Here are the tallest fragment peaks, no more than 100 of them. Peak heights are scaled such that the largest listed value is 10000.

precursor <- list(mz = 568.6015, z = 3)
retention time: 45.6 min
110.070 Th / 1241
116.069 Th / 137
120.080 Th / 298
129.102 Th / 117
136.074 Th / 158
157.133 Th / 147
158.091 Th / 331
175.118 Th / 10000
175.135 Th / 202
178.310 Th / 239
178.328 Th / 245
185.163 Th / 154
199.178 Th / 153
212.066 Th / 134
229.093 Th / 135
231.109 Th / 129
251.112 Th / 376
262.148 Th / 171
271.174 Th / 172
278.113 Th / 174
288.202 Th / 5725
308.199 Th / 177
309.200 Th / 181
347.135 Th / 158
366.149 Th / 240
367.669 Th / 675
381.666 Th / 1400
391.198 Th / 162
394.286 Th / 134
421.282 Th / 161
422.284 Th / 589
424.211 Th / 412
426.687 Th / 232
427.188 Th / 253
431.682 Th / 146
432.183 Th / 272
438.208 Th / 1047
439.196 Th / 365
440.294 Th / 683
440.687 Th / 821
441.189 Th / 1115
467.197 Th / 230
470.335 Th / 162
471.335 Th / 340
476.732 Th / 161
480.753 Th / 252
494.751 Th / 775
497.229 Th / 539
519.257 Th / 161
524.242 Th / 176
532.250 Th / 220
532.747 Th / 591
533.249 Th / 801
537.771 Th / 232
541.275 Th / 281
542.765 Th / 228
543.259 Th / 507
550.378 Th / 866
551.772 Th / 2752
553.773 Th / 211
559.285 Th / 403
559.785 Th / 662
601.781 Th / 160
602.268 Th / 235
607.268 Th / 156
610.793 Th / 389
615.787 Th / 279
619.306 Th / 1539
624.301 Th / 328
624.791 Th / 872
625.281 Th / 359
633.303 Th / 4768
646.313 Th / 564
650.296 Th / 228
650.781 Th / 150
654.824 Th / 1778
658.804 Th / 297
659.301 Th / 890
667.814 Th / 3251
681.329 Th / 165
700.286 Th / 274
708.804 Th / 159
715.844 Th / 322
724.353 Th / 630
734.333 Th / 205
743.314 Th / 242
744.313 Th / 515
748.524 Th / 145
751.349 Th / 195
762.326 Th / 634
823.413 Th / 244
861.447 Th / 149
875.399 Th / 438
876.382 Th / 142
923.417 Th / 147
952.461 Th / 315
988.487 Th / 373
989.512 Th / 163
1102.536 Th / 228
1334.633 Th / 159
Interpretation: NNHTGTHILNYC(+47.98)LR
Reliability: very likely
Precursor error: -1.1 ppm
Share of listed intensity explained: 59%
Precursor neutral mass: 1702.783 Da
Order taken from the database: G5-H7
Identified fragments: 110.07 = imm(H), 136.07 = imm(Y), 158.09 = y1-NH3, 175.12 = y1, 212.07 = b2-NH3, 229.09 = b2, 271.17 = y2-NH3, 278.11 = internal NY, 288.20 = y2, 366.15 = b3, 381.67 = b7²⁺, 391.20 = internal LNY, 438.21 = b8²⁺, 439.20 = y3, 467.20 = b4, 494.75 = b9²⁺, 542.77 = b10-H2O²⁺, 543.26 = b10-NH3²⁺, 551.77 = b10²⁺, 602.27 = y4, 607.27 = b6-H2O, 610.79 = y10-NH3²⁺, 619.31 = y10²⁺, 624.30 = b11-H2O²⁺, 624.79 = b11-NH3²⁺, 633.30 = b11²⁺, 700.29 = b12-NH3²⁺, 708.80 = b12²⁺, 734.33 = a7, 744.31 = b7-H2O, 762.33 = b7, 875.40 = b8, 988.49 = b9, 1102.54 = b10

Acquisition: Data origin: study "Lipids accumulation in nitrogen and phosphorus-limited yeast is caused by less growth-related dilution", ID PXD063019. Species listed for the study: Yarrowia lipolytica and Rhodotorula toruloides. Recorded for this sample: strain: IFO0880; material: cells; method: label-free data-dependent acquisition, Orbitrap Fusion Lumos. The proteins were cleaved with trypsin. Precursor fragmentation: HCD.